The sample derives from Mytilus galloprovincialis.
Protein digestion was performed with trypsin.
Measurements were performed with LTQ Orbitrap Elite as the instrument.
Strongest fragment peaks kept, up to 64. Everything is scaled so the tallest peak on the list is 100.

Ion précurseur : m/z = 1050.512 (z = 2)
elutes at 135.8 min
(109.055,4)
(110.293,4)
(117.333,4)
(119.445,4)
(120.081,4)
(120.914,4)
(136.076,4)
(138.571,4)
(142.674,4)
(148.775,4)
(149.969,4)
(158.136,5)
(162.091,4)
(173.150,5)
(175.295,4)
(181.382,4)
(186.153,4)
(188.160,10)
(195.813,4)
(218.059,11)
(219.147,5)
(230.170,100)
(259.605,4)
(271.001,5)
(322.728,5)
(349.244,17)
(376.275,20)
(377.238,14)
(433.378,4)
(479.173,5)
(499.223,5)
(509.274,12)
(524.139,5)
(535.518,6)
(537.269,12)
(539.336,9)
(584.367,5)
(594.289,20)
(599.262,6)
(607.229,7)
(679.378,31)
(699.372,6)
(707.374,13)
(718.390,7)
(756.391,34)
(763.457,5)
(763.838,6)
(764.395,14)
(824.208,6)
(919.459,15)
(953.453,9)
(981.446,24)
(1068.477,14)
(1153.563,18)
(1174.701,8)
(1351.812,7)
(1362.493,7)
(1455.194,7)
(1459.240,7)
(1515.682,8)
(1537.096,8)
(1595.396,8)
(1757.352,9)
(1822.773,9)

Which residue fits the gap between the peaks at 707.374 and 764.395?
The spacing comes out at 57.021. That corresponds to glycine (G), residue mass 57.021.

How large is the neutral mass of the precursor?
2099.009 Da, i.e. (m/z − 1.00728) × 2.

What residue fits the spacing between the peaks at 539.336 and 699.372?
The spacing of 160.036 matches cysteine (C) with carbamidomethylation, whose residue mass is 160.031.

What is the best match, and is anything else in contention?
[TMT6plex]-FC[Carbamidomethyl]GLGGC[Carbamidomethyl]SLYGC[Carbamidomethyl]YK[TMT6plex]
Probability correct: 0.99

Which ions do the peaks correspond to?
120.081 is immonium F; 136.076 is immonium Y; 230.170 is intact tag; 349.244 is a(1); 376.275 is y(1); 377.238 is b(1); 509.274 is a(2); 537.269 is b(2); 539.336 is y(2); 594.289 is b(3); 679.378 is a(4); 699.372 is y(3); 707.374 is b(4); 756.391 is y(4); 764.395 is b(5); 919.459 is y(5); 953.453 is a(7); 981.446 is b(7); 1068.477 is b(8)